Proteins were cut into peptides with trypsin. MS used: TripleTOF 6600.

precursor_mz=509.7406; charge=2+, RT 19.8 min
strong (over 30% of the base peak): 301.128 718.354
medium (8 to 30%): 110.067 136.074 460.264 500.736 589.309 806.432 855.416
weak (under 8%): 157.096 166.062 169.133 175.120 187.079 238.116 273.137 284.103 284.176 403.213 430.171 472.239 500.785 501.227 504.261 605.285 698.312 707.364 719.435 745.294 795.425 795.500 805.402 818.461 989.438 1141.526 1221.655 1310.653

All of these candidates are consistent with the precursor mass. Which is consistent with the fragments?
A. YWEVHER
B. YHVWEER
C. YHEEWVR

C, sequence YHEEWVR.

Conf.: 99%
Fragment annotation: 175.120 = y1, 460.264 = y3, 589.309 = y4, 718.354 = y5, 855.416 = y6, 301.128 = b2, 430.171 = b3, 745.294 = b5, 273.137 = a2, 500.736 = prec-H2O++, 501.227 = prec-NH3++, 136.074 = Y immonium